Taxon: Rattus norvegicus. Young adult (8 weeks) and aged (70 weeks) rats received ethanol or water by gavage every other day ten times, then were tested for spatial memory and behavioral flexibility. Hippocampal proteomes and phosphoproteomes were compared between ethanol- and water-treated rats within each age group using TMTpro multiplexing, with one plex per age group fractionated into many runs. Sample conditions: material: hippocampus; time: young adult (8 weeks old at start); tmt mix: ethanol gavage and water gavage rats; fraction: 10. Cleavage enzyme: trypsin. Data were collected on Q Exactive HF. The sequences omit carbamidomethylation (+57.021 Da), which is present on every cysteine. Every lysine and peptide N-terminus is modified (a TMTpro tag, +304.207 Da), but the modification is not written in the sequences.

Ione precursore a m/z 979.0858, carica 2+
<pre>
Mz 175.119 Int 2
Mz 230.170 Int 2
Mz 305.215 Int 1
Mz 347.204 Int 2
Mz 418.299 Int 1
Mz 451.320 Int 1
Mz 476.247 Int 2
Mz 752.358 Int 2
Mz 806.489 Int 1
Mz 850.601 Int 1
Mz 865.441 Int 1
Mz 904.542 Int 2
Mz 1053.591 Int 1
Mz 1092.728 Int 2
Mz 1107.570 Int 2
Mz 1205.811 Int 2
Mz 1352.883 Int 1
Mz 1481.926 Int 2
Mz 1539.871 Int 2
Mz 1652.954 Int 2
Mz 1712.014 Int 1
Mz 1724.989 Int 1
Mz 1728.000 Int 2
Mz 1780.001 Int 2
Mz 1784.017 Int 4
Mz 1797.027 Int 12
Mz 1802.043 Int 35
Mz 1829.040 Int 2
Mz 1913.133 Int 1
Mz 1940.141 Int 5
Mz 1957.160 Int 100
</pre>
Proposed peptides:
1) LKELIFEETAR - 0.90
PTMs: only the fixed ones
Formula: C77[13C]14H151N17[15N]4O25
Intensity explained: 63%
Organism: Rattus norvegicus
Stretches of unproven order: E3-L4
Identified fragments: p at 1957.160 | b5 at 1205.811 | y10 at 1539.871 | y1 at 175.119 | y4 at 476.247 | b7 at 1481.926 | b4 at 1092.728 | y6 at 752.358 | y3 at 347.204 | y9 at 1107.570 | b1 at 418.299 | b6 at 1352.883 | tag ion at 305.215 | b9 at 1712.014 | y7 at 865.441 | b2 at 850.601